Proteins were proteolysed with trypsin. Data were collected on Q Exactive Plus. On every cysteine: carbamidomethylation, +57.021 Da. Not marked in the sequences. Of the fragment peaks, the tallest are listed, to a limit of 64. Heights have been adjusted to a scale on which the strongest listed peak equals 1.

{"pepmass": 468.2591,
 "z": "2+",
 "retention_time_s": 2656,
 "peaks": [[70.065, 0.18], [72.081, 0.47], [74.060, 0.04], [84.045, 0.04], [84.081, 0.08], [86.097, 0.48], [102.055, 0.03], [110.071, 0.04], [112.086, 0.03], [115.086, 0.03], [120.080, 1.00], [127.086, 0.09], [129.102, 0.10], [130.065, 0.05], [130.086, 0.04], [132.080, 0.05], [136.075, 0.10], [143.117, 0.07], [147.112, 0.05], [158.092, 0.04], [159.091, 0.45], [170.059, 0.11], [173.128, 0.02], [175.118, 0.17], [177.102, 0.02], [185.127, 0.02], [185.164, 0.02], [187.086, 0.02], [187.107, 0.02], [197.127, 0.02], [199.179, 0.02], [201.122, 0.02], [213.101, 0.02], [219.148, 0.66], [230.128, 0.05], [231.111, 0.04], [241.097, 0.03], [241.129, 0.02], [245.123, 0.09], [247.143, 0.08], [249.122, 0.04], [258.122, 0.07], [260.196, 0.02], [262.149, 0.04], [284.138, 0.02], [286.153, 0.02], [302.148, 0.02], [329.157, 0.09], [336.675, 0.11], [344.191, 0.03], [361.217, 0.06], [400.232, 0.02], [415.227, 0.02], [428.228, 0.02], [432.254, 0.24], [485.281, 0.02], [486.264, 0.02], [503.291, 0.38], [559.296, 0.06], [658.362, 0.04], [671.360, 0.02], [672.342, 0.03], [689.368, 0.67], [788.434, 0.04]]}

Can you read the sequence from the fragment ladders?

A precursor at m/z 468.2591 with charge 2+ means a neutral mass of 934.504 Da.

Series: y; read from: C-terminus; start: water plus a proton (19.018):
y1 175.118: +156.100 = R
y2 262.149: +87.031 = S
y3 361.217: +99.068 = V
y4 432.254: +71.037 = A
y5 503.291: +71.037 = A
y6 689.368: +186.077 = W
y7 788.434: +99.066 = V
Final y -> MH+: 147.08 = F

Answer: the peptide is FVWAAVSR, with calculated mass 934.502 Da.

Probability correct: 99%
Peak annotations: 72.081 V immonium, 112.086 R-NH3 immonium, 120.080 F immonium, 158.092 y1-NH3, 159.091 W immonium, 175.118 y1, 187.107 internal VS, 219.148 a2, 230.128 internal WA-CO, 245.123 y2-NH3, 247.143 b2, 258.122 internal WA, 262.149 y2, 286.153 internal VW, 329.157 internal WAA, 336.675 y6-NH3²⁺, 344.191 y3-NH3, 361.217 y3, 415.227 y4-NH3, 428.228 internal VWAA, 432.254 y4, 485.281 y5-H2O, 486.264 y5-NH3, 503.291 y5, 671.360 y6-H2O, 672.342 y6-NH3, 689.368 y6, 788.434 y7